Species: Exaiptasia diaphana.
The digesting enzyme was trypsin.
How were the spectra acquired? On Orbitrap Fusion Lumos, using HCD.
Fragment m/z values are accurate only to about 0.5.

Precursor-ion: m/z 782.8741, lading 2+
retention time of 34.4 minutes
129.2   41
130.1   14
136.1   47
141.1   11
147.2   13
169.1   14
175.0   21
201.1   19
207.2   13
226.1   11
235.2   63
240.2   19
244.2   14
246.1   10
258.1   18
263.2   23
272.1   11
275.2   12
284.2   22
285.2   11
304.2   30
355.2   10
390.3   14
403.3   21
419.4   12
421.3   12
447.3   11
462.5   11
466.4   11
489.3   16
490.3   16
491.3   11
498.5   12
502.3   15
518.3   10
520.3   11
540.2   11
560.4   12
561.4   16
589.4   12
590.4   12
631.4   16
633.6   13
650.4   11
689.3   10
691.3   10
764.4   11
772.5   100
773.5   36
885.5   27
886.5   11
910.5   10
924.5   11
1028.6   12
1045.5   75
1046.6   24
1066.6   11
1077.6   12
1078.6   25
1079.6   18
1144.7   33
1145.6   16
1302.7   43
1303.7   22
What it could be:
* YVGTVC(cam)LPQQDER 99%
Elemental formula: C66H105N19O23S; Monoisotopic mass: 1563.7351 Da; Matched intensity: 47%; Cleavages seen: 7 of 12; Taxon: Exaiptasia diaphana; Measured neutral mass: 1563.734 Da; Order not fixed by the main ion series: Y1-V2, G3-T4, P8-Q10, E12-R13
Peak identities: 304.2 = y2; 419.4 = y3; 772.5 = y6; 885.5 = y7; 1045.5 = y8; 1144.7 = y9; 1302.7 = y11; 263.2 = b2; 421.3 = b4; 520.3 = b5; 1028.6 = y8-NH3; 403.3 = b4-H2O; 502.3 = b5-H2O; 235.2 = a2; 773.5 = y6+i; 886.5 = y7+i; 1046.6 = y8+i; 1145.6 = y9+i; 1303.7 = y11+i